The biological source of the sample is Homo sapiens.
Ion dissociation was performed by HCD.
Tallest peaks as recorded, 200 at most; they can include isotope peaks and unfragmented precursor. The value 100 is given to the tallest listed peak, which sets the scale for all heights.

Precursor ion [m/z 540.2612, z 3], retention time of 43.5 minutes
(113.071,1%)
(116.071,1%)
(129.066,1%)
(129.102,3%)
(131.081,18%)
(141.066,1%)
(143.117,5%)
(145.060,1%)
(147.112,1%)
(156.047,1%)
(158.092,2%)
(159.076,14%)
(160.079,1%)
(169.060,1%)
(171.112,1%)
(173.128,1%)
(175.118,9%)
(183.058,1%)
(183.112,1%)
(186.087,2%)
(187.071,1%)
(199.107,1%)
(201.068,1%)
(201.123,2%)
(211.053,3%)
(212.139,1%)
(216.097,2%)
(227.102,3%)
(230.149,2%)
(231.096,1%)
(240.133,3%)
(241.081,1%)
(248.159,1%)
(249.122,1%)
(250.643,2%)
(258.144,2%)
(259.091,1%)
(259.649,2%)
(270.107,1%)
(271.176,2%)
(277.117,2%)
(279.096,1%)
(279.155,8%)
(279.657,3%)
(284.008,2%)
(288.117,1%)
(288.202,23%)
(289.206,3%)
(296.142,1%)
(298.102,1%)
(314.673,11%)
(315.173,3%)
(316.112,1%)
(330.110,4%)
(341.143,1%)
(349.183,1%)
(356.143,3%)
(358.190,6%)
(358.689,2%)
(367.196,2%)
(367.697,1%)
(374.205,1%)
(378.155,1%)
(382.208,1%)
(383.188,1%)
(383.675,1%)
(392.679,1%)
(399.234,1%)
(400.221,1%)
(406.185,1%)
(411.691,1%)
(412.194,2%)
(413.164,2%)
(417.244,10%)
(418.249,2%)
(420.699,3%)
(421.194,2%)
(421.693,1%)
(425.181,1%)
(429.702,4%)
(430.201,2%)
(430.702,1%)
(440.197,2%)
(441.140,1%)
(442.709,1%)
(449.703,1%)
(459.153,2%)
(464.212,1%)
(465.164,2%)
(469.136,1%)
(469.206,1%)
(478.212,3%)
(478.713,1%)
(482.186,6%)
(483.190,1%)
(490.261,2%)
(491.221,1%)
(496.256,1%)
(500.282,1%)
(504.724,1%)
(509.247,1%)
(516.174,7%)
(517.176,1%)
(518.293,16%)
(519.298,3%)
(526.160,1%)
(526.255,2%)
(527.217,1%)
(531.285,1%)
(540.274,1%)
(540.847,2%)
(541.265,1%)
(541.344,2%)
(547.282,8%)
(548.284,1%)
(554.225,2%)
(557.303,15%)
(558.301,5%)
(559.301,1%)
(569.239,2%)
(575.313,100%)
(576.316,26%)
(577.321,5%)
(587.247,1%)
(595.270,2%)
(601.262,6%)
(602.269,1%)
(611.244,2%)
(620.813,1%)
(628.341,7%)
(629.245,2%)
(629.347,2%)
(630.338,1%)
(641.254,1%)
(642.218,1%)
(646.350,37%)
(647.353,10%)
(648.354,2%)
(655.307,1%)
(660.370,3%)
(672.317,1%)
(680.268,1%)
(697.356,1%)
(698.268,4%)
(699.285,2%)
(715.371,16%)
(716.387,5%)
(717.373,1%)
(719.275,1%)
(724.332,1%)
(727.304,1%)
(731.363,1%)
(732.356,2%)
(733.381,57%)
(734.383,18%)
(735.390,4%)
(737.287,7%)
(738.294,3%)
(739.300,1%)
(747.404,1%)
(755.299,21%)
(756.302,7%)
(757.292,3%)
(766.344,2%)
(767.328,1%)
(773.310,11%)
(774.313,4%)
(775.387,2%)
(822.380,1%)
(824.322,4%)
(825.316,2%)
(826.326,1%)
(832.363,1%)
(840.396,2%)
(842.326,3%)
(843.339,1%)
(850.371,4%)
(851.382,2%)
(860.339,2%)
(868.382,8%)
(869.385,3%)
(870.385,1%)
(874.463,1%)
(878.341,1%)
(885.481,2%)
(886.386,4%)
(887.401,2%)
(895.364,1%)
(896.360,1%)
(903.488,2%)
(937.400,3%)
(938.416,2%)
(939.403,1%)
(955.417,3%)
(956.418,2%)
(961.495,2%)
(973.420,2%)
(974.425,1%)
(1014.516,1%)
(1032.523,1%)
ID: SIC(cam)PEEGISAGTELR
Conf.: secure
Chemical formula: C66H111N19O26S
Calculated monoisotopic mass: 1617.7668 Da
Precursor error: -3.1 ppm
Share of listed intensity explained: 74%
Protein's organism: Homo sapiens
Identified fragments: 129.07 int. AG, 131.08 int. SA-CO, 141.07 int. SA-H2O, 143.12 int. GI-CO, 158.09 y1-NH3, 159.08 int. SA, 160.08 int. SA isotope, 169.06 int. EG-H2O, 171.11 int. GI, 173.13 a2, 175.12 y1, 183.11 b2-H2O, 187.07 int. EG, 199.11 int. PE-CO, 201.12 b2, 216.10 int. SAG, 227.10 int. PE, 231.10 int. TE, 240.13 int. GIS-H2O, 241.08 int. EE-H2O, 250.64 y4-H2O++, 258.14 int. GIS, 259.09 int. EE, 259.65 y4++, 270.11 int. GTE-H2O, 271.18 y2-NH3, 279.16 y5-H2O++, 279.66 y5-H2O++ isotope, 288.12 int. GTE, 288.20 y2, 289.21 y2 isotope, 298.10 int. EEG-H2O, 314.67 y6-H2O++, 315.17 y6-H2O++ isotope, 316.11 int. EEG, 356.14 int. PEE, 358.19 y7-H2O++, 358.69 y7-H2O++ isotope, 367.20 y7++, 367.70 y7++ isotope, 399.23 y3-H2O, 400.22 y3-NH3, 413.16 int. PEEG, 417.24 y3, 418.25 y3 isotope, 440.20 b4-H2O, 500.28 y4-H2O, 516.17 int. C(cam)PEE, 517.18 int. C(cam)PEE isotope, 518.29 y4, 519.30 y4 isotope, 557.30 y5-H2O, 558.30 y5-H2O isotope, 559.30 y5-H2O 2nd isotope, 569.24 b5-H2O, 575.31 y5, 576.32 y5 isotope, 577.32 y5 2nd isotope, 587.25 b5, 620.81 y12-H2O++, 628.34 y6-H2O, 629.35 y6-H2O isotope, 646.35 y6, 647.35 y6 isotope, 648.35 y6 2nd isotope, 715.37 y7-H2O, 733.38 y7, 734.38 y7 isotope, 735.39 y7 2nd isotope, 755.30 b7-H2O, 756.30 b7-H2O isotope, 773.31 b7, 774.31 b7 isotope, 868.38 b8-H2O, 869.39 b8-H2O isotope, 870.39 b8-H2O 2nd isotope, 885.48 y9-H2O, 886.39 b8, 903.49 y9, 955.42 b9-H2O, 956.42 b9-H2O isotope, 973.42 b9, 974.43 b9 isotope, 1014.52 y10-H2O, 1032.52 y10